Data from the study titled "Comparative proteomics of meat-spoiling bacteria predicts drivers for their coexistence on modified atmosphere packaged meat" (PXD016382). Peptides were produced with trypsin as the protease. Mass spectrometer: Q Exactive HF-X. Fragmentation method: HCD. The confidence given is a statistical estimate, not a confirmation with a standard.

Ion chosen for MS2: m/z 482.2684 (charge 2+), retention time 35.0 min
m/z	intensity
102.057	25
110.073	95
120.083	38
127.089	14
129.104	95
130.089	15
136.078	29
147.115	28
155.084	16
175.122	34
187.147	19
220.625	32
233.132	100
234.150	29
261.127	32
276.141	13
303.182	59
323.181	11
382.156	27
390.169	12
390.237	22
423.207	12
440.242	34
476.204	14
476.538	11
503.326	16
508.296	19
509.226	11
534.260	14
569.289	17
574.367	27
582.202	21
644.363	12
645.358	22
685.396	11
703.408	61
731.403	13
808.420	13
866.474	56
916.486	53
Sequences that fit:
  PYEALGVSK, probability 0.99
Mods: none | Theoretical neutral mass: 962.5073 Da | Share of listed intensity explained: 47% | Source protein: Chaperone protein DnaJ (dnaJ, A0A1D2LEQ7) | Residues whose order the peaks leave open: G6-V7
Ion assignments: 102.057 -> E immonium | 129.104 -> y1-H2O | 130.089 -> y1-NH3 | 136.078 -> Y immonium | 147.115 -> y1 | 233.132 -> a2 | 234.150 -> y2 | 261.127 -> b2 | 390.169 -> b3 | 390.237 -> y4 | 503.326 -> y5 | 574.367 -> y6 | 685.396 -> y7-H2O | 703.408 -> y7 | 866.474 -> y8